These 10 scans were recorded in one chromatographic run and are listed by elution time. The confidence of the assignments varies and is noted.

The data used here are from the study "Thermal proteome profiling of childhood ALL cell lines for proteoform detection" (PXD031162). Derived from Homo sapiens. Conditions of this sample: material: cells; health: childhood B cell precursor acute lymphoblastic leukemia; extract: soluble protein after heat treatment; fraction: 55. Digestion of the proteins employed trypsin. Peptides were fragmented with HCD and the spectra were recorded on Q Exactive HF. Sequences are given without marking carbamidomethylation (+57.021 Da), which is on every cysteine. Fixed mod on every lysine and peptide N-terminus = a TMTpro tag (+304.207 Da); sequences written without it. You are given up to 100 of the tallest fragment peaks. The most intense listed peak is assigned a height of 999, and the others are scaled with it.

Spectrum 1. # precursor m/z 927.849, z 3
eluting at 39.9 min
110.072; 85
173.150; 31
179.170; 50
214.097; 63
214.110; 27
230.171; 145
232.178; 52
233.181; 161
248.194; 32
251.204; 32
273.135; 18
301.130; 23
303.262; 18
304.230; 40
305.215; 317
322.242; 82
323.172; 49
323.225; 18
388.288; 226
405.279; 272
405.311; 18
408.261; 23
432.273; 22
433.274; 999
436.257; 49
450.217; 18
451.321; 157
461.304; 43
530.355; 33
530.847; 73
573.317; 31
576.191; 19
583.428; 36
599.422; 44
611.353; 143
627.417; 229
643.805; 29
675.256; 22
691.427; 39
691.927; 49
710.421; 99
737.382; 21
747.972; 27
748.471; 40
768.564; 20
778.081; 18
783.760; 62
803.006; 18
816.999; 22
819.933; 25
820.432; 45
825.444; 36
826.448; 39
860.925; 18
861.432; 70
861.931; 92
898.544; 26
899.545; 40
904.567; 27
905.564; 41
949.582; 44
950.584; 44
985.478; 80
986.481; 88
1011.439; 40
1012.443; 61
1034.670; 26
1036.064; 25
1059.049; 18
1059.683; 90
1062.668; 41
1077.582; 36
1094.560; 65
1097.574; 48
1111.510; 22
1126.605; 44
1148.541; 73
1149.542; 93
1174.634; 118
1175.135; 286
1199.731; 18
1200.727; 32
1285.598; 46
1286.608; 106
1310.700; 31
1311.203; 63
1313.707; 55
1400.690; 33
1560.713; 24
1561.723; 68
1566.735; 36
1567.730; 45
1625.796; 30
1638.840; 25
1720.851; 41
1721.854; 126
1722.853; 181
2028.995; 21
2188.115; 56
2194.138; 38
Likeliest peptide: QPPKPPQIHYCDVCK picked at isotope +2, probability 99%
Theoretical neutral mass: 2778.5131 Da; Cleavages seen: 10 of 14; Protein match: Zinc finger RNA-binding protein (ZFR, Q96KR1); Neutral mass: 2780.525 Da (M+2 peak); Order taken from the database: P2-K4, P5-Q7
Fragment assignments: 110.072 is imm H | 305.215 is intact tag | 323.172 is internal PPQ | 405.279 is a1 | 433.274 is b1 | 436.257 is internal PPQI | 451.321 is y1 | 573.317 is internal PPQIH | 576.191 is internal HYCD | 611.353 is y2 | 627.417 is internal PPK | 691.427 is b7^2 | 691.927 is b7^2 M+1 | 710.421 is y3 | 747.972 is b8^2 | 748.471 is b8^2 M+1 | 825.444 is y4 | 826.448 is y4 M+1 | 860.925 is y11^2 | 861.432 is y11^2 M+1 | 861.931 is y11^2 M+2 | 949.582 is internal PPKPPQ | 950.584 is internal PPKPPQ M+1 | 985.478 is y5 | 986.481 is y5 M+1 | 1059.683 is b4 | 1148.541 is y6 | 1149.542 is y6 M+1 | 1285.598 is y7 | 1286.608 is y7 M+1 | 1720.851 is y11 | 1721.854 is y11 M+1 | 1722.853 is y11 M+2

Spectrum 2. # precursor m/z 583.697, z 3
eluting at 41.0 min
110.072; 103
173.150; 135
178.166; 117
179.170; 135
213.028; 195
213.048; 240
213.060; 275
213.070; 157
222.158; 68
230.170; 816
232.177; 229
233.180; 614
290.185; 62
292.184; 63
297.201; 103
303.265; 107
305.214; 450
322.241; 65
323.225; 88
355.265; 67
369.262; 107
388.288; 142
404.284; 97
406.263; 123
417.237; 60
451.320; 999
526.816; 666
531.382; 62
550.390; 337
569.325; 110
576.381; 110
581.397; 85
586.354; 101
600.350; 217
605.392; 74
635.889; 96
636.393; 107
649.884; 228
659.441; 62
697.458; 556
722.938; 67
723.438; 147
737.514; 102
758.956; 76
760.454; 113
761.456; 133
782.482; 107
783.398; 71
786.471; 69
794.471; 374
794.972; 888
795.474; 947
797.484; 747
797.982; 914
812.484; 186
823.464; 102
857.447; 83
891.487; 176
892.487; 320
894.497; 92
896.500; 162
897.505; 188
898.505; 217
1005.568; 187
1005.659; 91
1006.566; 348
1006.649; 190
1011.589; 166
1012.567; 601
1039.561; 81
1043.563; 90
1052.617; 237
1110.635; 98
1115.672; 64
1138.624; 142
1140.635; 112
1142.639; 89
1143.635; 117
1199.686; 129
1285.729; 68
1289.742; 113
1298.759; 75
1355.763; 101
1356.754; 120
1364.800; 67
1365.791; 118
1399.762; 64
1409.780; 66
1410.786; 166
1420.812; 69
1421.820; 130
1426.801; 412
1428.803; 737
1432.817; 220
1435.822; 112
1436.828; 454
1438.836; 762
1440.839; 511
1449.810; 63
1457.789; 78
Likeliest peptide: KGE[+14.0157]DFVK, probability 85%; alternatively other, probability 15%
Theoretical neutral mass: 1748.0654 Da; Cleavages seen: 5 of 6; Protein match: Malate dehydrogenase, mitochondrial (MDH2, P40926); Neutral mass: 1748.069 Da; Order taken from the database: G2-E3
Fragment assignments: 305.214 is intact tag | 369.262 is b1^2 | 451.320 is y1 | 526.816 is b4^2 | 550.390 is y2 | 600.350 is b5^2 | 649.884 is b6^2 | 697.458 is y3 | 737.514 is b1 | 794.471 is y4-H2O | 812.484 is y4 | 1012.567 is y6 | 1052.617 is b4 | 1199.686 is b5 | 1298.759 is b6

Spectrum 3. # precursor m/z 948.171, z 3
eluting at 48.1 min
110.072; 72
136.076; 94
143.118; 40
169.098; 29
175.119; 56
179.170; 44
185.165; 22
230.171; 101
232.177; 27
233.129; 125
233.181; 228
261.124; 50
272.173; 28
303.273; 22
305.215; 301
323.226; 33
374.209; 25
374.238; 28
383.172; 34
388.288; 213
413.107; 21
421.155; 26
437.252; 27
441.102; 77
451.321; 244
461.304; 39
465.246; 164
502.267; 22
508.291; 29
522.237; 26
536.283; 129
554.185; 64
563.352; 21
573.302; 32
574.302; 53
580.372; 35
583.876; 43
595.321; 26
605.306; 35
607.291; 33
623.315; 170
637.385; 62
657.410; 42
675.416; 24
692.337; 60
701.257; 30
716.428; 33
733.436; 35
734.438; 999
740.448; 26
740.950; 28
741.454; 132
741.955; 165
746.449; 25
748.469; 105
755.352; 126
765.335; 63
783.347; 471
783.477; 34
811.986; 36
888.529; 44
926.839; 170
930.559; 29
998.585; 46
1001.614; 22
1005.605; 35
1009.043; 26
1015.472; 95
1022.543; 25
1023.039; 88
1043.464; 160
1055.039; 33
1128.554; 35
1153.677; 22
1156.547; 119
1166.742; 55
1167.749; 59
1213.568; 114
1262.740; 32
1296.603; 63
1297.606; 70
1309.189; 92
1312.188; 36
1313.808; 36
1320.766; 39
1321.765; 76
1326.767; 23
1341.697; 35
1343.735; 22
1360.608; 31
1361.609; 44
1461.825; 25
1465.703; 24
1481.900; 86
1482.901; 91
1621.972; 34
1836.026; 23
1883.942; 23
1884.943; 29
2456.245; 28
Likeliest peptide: CASCPYLGM[+15.9949]PAFKPGEK picked at isotope +1, probability 99%
Theoretical neutral mass: 2840.4845 Da; Cleavages seen: 13 of 16; Protein match: Anamorsin (CIAPIN1, Q6FI81); Neutral mass: 2841.491 Da (M+1 peak); Order taken from the database: P5-Y6, P10-A11, G15-E16
Fragment assignments: 136.076 is imm Y | 169.098 is internal PA | 233.129 is internal PY-CO | 261.124 is internal PY | 305.215 is intact tag | 374.209 is internal PYL | 421.155 is internal CPY | 437.252 is a1 | 451.321 is y1 | 465.246 is b1 | 508.291 is a2 | 536.283 is b2 | 583.876 is y5^2 | 595.321 is a3 | 605.306 is b3-H2O | 623.315 is b3 | 637.385 is y3 | 657.410 is y6^2 | 716.428 is y4-H2O | 734.438 is y4 | 741.454 is y8^2 | 741.955 is y8^2 M+1 | 748.469 is internal PAFK | 755.352 is a4 | 765.335 is b4-H2O | 783.347 is b4 | 1015.472 is a6 | 1043.464 is b6 | 1128.554 is a7 | 1156.547 is b7 | 1166.742 is y5 | 1167.749 is y5 M+1 | 1213.568 is b8 | 1296.603 is b9-CH4SO | 1297.606 is b9-CH4SO M+1 | 1313.808 is y6 | 1360.608 is b9 | 1361.609 is b9 M+1 | 1481.900 is y8 | 1482.901 is y8 M+1

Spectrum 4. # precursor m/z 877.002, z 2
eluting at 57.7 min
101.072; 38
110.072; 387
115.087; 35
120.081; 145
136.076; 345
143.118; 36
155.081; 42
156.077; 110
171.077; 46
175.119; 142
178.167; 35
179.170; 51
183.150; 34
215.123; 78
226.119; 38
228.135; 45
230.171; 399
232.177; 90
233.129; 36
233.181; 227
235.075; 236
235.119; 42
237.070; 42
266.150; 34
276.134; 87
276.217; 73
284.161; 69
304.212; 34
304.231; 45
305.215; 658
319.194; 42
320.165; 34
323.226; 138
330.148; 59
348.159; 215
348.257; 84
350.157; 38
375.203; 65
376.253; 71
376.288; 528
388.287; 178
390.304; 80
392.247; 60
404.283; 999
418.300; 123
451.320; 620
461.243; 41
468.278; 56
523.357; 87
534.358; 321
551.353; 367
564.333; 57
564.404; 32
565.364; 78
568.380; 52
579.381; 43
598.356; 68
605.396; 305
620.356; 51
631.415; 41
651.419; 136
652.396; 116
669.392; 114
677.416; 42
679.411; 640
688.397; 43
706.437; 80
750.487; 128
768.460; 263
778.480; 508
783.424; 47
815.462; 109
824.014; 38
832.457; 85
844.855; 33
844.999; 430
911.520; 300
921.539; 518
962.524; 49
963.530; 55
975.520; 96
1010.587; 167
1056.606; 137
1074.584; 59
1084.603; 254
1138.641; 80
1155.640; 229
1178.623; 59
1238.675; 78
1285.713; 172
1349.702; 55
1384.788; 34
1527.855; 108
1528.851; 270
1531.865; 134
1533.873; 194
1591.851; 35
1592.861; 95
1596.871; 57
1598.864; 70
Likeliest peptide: VFQVE[+14.0157]YAM[+15.9949]K, probability 90%
Theoretical neutral mass: 1751.9777 Da; Cleavages seen: 8 of 8; Protein match: Proteasome subunit alpha type-3 (PSMA3, P25788); Neutral mass: 1751.989 Da; Order taken from the database: none
Fragment assignments: 101.072 is imm Q | 120.081 is imm F | 136.076 is imm Y | 305.215 is intact tag | 375.203 is internal FQV | 376.288 is a1 | 404.283 is b1 | 451.320 is y1 | 523.357 is a2 | 534.358 is y2-CH4SO | 551.353 is b2 | 598.356 is y2 | 605.396 is y3-CH4SO | 651.419 is a3 | 669.392 is y3 | 679.411 is b3 | 750.487 is a4 | 768.460 is y4-CH4SO | 778.480 is b4 | 832.457 is y4 | 844.999 is precursor-CH4SO^2 | 911.520 is y5-CH4SO | 921.539 is b5 | 975.520 is y5 | 1010.587 is y6-CH4SO | 1056.606 is a6 | 1074.584 is y6 | 1084.603 is b6 | 1138.641 is y7-CH4SO | 1155.640 is b7 | 1238.675 is b8-CH4SO | 1285.713 is y8-CH4SO | 1349.702 is y8

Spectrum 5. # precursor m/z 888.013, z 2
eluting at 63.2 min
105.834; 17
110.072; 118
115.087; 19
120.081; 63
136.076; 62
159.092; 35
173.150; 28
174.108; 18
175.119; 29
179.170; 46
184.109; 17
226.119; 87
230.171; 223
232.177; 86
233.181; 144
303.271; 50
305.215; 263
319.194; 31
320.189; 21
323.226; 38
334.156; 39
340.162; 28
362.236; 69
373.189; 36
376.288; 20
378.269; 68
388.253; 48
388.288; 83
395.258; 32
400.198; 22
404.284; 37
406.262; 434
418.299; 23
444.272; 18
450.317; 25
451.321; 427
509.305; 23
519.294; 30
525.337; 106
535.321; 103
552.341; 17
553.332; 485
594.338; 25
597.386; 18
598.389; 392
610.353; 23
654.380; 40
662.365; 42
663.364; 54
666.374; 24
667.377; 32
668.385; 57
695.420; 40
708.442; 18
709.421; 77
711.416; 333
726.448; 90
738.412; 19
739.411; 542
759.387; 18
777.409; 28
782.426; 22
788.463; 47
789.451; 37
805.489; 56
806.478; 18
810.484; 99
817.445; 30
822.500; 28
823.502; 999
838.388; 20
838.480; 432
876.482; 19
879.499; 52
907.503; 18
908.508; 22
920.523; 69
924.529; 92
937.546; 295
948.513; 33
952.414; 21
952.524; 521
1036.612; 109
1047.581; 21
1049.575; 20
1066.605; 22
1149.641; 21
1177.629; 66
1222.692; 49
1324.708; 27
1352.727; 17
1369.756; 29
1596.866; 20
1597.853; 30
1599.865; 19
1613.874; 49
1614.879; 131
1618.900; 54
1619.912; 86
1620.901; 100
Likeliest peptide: TFWVNPQFK, probability 99%
Theoretical neutral mass: 1774.0063 Da; Cleavages seen: 8 of 8; Protein match: Calpain-1 catalytic subunit (CAPN1, P07384); Neutral mass: 1774.011 Da; Order taken from the database: none
Fragment assignments: 120.081 is imm F | 159.092 is imm W | 226.119 is internal PQ | 305.215 is intact tag | 334.156 is internal FW | 340.162 is internal NPQ | 373.189 is internal PQF | 378.269 is a1 | 400.198 is internal WVN | 406.262 is b1 | 451.321 is y1 | 525.337 is a2 | 535.321 is b2-H2O | 553.332 is b2 | 598.389 is y2 | 708.442 is y3-H2O | 709.421 is y3-NH3 | 711.416 is a3 | 726.448 is y3 | 739.411 is b3 | 805.489 is y4-H2O | 806.478 is y4-NH3 | 810.484 is a4 | 823.502 is y4 | 838.480 is b4 | 879.499 is precursor-NH3^2 | 920.523 is y5-NH3 | 924.529 is a5 | 937.546 is y5 | 952.524 is b5 | 1036.612 is y6 | 1049.575 is b6 | 1149.641 is a7 | 1177.629 is b7 | 1222.692 is y7 | 1324.708 is b8 | 1352.727 is y8-NH3 | 1369.756 is y8

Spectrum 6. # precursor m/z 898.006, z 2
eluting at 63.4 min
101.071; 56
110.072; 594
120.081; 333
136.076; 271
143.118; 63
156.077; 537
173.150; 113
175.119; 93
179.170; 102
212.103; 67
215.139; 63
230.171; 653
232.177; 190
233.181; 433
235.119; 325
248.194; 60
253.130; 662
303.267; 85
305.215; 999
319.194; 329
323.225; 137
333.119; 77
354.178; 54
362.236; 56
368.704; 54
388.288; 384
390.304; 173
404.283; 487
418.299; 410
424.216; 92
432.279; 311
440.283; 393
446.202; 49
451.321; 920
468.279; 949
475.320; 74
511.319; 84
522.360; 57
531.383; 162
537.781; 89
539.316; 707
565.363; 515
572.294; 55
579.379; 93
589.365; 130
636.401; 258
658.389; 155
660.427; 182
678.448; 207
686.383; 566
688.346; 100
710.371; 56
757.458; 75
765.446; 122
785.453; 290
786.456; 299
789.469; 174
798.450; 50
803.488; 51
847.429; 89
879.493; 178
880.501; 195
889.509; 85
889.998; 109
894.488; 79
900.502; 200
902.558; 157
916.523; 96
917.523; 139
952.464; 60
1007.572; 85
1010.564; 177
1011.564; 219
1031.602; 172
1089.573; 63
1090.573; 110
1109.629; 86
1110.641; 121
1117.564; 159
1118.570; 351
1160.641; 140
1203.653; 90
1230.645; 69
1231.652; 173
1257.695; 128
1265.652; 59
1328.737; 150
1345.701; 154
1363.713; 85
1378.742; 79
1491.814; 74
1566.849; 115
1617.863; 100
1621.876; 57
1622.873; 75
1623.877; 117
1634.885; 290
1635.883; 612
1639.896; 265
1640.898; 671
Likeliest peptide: YAFVNW[+31.9898]INK, probability 90%
Theoretical neutral mass: 1793.9962 Da; Cleavages seen: 7 of 8; Neutral mass: 1793.997 Da; Order taken from the database: N5-W6
Fragment assignments: 120.081 is imm F | 136.076 is imm Y | 305.215 is intact tag | 440.283 is a1 | 446.202 is internal NW[+31.9898]I | 451.321 is y1 | 468.279 is b1 | 511.319 is a2 | 539.316 is b2 | 565.363 is y2 | 658.389 is a3 | 678.448 is y3 | 686.383 is b3 | 757.458 is a4 | 785.453 is b4 | 879.493 is y4-NH3 | 880.501 is y4-NH3 M+1 | 1010.564 is y5 | 1011.564 is y5 M+1 | 1089.573 is a6 | 1109.629 is y6 | 1117.564 is b6 | 1230.645 is b7

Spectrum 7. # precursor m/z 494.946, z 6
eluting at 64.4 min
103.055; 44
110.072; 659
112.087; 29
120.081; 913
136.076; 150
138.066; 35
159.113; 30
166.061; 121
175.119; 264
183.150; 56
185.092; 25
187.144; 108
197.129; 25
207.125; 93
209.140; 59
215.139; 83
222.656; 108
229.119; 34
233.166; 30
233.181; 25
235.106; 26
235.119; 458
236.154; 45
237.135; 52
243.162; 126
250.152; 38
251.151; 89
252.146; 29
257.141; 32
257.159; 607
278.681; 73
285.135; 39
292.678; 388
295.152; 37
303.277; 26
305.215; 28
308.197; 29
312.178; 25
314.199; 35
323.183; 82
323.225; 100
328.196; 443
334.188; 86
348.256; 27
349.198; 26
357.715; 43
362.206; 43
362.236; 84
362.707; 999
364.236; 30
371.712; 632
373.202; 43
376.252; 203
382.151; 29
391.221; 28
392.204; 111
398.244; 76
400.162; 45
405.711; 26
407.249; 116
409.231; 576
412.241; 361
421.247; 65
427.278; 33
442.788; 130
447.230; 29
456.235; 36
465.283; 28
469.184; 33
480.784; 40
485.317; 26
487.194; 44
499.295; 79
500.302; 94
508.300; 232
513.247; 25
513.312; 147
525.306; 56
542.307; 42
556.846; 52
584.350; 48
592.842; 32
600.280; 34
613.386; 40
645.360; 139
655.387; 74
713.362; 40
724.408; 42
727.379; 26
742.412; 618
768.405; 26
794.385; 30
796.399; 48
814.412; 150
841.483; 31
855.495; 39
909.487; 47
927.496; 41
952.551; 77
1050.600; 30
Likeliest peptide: AHAASVFLTLLHFDSPPIPHVPHR picked at isotope +1, probability 99%
Theoretical neutral mass: 2962.6255 Da; Cleavages seen: 15 of 23; Protein match: Tubulin-specific chaperone D (TBCD, Q9BTW9); Neutral mass: 2963.632 Da (M+1 peak); Order taken from the database: F7-L11, H12-S15, I18-P19
Fragment assignments: 110.072 is imm H | 112.087 is imm R-NH3 | 120.081 is imm F | 175.119 is y1 | 185.092 is internal SP | 187.144 is internal LT-CO | 197.129 is internal VP | 207.125 is internal PH-CO | 209.140 is internal HV-CO | 215.139 is internal LT | 235.119 is internal PH | 237.135 is internal HV | 251.151 is internal LH | 257.141 is internal HF-CO | 257.159 is b2^2 | 285.135 is internal HF | 292.678 is b3^2 | 295.152 is y2-NH3 | 305.215 is intact tag | 308.197 is internal PPI | 312.178 is y2 | 323.183 is y5^2 | 328.196 is b4^2 | 334.188 is internal PHV | 348.256 is a1 | 362.206 is internal FLT | 362.707 is b5-H2O^2 | 364.236 is internal LLH | 371.712 is b5^2 | 376.252 is b1 | 391.221 is y3-H2O | 392.204 is y3-NH3 | 400.162 is internal HFD | 409.231 is y3 | 412.241 is b6-H2O^2 | 421.247 is b6^2 | 465.283 is internal TLLH | 485.317 is a2 | 487.194 is internal HFDS | 508.300 is y4 | 513.247 is internal LHFD | 513.312 is b2 | 525.306 is y9^2 | 542.307 is internal PPIPH | 584.350 is b3 | 592.842 is b9-H2O^2 | 645.360 is y5 | 655.387 is b4 | 724.408 is b5-H2O | 742.412 is b5 | 768.405 is y13^2 | 841.483 is b6 | 855.495 is y7 | 952.551 is y8

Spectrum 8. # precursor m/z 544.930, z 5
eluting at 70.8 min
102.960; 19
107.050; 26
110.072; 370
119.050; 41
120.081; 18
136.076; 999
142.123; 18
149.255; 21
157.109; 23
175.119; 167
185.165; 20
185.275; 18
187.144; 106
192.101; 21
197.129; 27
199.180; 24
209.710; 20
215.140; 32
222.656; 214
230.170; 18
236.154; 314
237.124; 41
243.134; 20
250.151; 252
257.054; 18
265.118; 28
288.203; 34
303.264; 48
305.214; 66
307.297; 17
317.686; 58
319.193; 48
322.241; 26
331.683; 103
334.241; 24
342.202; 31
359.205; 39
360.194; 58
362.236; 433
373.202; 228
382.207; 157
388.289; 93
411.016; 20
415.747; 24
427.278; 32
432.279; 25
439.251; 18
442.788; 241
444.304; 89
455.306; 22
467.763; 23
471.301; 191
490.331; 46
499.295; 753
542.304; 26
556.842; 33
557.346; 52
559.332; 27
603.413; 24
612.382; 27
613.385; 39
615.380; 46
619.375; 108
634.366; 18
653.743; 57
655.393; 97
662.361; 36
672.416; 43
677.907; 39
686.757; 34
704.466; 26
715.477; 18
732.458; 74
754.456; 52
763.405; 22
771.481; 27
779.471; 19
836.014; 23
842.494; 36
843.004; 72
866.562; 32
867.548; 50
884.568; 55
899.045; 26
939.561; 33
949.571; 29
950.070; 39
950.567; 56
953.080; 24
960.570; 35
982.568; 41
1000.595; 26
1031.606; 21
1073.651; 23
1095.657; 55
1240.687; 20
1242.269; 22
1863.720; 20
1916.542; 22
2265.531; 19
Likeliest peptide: GHYTIGKEIIDLVLDRIR picked at isotope +1, probability 99%
Theoretical neutral mass: 2718.6042 Da; Cleavages seen: 15 of 17; Neutral mass: 2719.614 Da (M+1 peak); Order taken from the database: G6-K7, I10-D11
Fragment assignments: 110.072 is imm H | 136.076 is imm Y | 157.109 is y1-H2O | 175.119 is y1 | 187.144 is internal TI-CO | 197.129 is internal TI-H2O | 215.140 is internal TI | 222.656 is y3^2 | 237.124 is internal YT-CO | 243.134 is internal EI | 250.151 is b2^2 | 265.118 is internal YT | 288.203 is y2 | 305.214 is intact tag | 331.683 is b3^2 | 334.241 is a1 | 342.202 is internal IID | 362.236 is b1 | 373.202 is b4-H2O^2 | 382.207 is b4^2 | 427.278 is y3-NH3 | 442.788 is y7^2 | 444.304 is y3 | 471.301 is a2 | 490.331 is internal GK | 499.295 is b2 | 542.304 is y4-NH3 | 556.842 is y9^2 | 557.346 is y9^2 M+1 | 559.332 is y4 | 603.413 is internal IGK | 613.385 is y10^2 | 615.380 is y13^3 | 619.375 is internal GKE | 634.366 is a3 | 655.393 is y5-NH3 | 662.361 is b3 | 672.416 is y5 | 677.907 is y11^2 | 686.757 is y15^3 | 704.466 is internal TIGK | 732.458 is internal IGKE | 754.456 is y6-NH3 | 763.405 is b4 | 771.481 is y6 | 866.562 is y7-H2O | 867.548 is y7-NH3 | 884.568 is y7 | 982.568 is y8-NH3 | 1095.657 is y9-NH3

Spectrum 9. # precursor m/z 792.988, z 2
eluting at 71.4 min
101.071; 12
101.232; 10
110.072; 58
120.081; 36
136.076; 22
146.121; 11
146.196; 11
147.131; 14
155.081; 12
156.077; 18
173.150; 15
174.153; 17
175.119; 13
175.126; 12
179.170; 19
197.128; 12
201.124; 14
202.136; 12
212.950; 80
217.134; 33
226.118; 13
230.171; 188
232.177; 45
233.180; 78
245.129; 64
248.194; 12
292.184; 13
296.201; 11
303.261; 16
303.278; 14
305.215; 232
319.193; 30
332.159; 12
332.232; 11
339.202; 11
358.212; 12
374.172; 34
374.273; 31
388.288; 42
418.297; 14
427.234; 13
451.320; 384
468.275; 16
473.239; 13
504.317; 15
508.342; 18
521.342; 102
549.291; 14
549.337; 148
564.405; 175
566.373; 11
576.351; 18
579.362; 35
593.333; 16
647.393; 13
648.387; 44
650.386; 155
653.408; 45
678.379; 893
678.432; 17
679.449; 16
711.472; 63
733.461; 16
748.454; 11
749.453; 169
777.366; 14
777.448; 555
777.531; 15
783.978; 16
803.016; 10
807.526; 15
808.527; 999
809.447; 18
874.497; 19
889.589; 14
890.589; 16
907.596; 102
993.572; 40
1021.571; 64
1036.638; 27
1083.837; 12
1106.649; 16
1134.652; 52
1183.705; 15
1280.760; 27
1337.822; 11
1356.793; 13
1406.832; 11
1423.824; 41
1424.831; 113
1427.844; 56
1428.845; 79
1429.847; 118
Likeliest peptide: PFEVPFLK, probability 99%
Theoretical neutral mass: 1583.9572 Da; Cleavages seen: 7 of 7; Protein match: ADP-sugar pyrophosphatase (NUDT5, Q9UKK9); Neutral mass: 1583.961 Da; Order taken from the database: none
Fragment assignments: 120.081 is imm F | 197.128 is internal VP | 217.134 is internal PF-CO | 245.129 is internal PF | 305.215 is intact tag | 358.212 is internal PFL | 374.273 is a1 | 451.320 is y1 | 473.239 is internal FEVP | 521.342 is a2 | 549.337 is b2 | 564.405 is y2 | 650.386 is a3 | 678.379 is b3 | 711.472 is y3 | 749.453 is a4 | 777.448 is b4 | 783.978 is precursor-H2O^2 | 808.527 is y4 | 874.497 is b5 | 907.596 is y5 | 993.572 is a6 | 1021.571 is b6 | 1036.638 is y6 | 1134.652 is b7 | 1183.705 is y7

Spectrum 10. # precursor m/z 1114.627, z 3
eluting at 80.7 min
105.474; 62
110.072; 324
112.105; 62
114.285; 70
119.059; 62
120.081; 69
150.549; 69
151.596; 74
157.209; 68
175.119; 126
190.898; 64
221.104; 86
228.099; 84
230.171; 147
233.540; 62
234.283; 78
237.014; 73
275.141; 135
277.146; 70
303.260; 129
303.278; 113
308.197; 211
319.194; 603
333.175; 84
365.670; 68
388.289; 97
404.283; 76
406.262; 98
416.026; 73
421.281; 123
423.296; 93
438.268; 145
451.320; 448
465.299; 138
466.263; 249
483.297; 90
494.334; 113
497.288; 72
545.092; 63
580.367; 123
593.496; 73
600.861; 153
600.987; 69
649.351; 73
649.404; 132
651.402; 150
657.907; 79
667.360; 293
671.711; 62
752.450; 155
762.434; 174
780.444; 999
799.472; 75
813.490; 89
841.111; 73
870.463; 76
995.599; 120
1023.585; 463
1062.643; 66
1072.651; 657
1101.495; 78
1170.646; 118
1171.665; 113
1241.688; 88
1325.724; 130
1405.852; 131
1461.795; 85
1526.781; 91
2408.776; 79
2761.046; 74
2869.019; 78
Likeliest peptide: TSSSIPPIILLQFLHM[+15.9949]AFPQFAEK picked at isotope +2, probability 55%; alternatively TSSSIPPIILLQ[+0.9840]FLHM[+15.9949]AFPQFAEK picked at isotope +1, probability 30%
The extra dalton could be deamidation or an isotope peak.
Protein match: Ubiquitin carboxyl-terminal hydrolase 14 (USP14, P54578); Neutral mass: 3340.859 Da (M+2 peak)
Fragment assignments, taking the likeliest candidate: 110.072 is imm H | 120.081 is imm F | 308.197 is internal IPP | 406.262 is b1 | 421.281 is internal IPPI | 451.320 is y1 | 465.299 is a2 | 580.367 is y2 | 649.351 is b4-H2O | 651.402 is y3 | 667.360 is b4 | 752.450 is a5 | 762.434 is b5-H2O | 780.444 is b5 | 1023.585 is y6 | 1170.646 is y7 | 1241.688 is y8